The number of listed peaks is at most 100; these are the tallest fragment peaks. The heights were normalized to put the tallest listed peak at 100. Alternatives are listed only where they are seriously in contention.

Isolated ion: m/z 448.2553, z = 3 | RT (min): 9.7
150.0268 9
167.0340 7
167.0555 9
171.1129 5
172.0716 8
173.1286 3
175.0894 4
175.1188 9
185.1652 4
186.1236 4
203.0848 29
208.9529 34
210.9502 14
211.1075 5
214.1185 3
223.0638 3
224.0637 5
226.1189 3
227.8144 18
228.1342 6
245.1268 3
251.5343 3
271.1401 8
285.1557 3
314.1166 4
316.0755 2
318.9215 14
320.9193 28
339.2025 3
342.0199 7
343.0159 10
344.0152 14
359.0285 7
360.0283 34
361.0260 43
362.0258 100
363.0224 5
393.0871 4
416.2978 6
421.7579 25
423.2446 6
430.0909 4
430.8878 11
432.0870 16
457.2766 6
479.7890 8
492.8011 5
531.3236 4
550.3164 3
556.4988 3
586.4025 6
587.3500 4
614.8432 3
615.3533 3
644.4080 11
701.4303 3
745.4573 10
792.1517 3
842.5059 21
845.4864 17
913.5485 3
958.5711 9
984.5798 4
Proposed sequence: VQMAAPTLDKLR
P(correct): 99%
Formula: C58H103N17O17S
Theoretical neutral mass: 1341.7439 Da
Mass error: +0.2 ppm
Share of listed intensity explained: 17%
Backbone bonds with an ion: 9 of 11
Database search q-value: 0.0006
Order taken from the database: V1-Q2, K10-L11
Assigned peaks:
m/z 175.1188: y1
m/z 211.1075: b2-NH3
m/z 228.1342: b2
m/z 416.2978: y3
m/z 421.7579: y7 2+
m/z 457.2766: y8 2+
m/z 531.3236: y4
m/z 644.4080: y5
m/z 745.4573: y6
m/z 842.5059: y7
m/z 913.5485: y8
m/z 984.5798: y9

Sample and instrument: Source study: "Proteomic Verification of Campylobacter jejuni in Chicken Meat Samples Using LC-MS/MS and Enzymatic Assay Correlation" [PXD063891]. Digestion enzyme: trypsin. MS used: Orbitrap Exploris 240.